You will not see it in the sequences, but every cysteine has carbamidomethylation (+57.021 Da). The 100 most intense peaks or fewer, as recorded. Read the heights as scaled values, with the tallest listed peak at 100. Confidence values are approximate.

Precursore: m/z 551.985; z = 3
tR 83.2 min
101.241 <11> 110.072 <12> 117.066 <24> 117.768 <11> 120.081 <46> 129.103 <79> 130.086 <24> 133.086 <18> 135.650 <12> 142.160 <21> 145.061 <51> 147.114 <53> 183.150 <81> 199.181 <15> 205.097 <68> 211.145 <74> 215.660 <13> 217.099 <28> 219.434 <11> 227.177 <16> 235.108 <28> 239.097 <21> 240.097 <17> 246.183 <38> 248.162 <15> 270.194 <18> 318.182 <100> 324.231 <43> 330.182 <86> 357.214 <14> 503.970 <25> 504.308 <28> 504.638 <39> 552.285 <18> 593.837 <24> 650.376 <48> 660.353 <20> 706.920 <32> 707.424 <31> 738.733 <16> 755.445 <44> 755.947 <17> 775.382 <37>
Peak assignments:
147.114	y_1+ +K
246.183	y_2+ +V
660.353	y_6+
775.382	y_7+ +D
593.837	y_11++
650.376	y_12++ +L
706.920	y_13++ +L
755.445	y_14++ +P
503.970	y_14+++
145.061	b_2+ +GS
129.103	y_1-H2O+
130.086	y_1-NH3+
357.214	y_3-H2O+
117.066	a_2+
504.308	y_14+++ isotope
707.424	y_13++ isotope
755.947	y_14++ isotope
Peptide call: GSPLLIGIKDLGDEVK (confidence 99%)
Elemental formula: C74H128N18O24
Calculated mass: 1652.9349 Da
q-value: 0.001
From protein: glutamine--fructose-6-phosphate transaminase (isomerizing) (AXG93_1587s1310, A0A176WP27)
Residues: 225-240
Stretches of unproven order: G1-S2, I6-K9, L11-E14

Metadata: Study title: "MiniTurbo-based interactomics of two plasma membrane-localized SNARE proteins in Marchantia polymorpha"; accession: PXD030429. The analysed material came from Marchantia polymorpha. The protease used was trypsin. The instrument was Q Exactive, and the fragmentation method was HCD.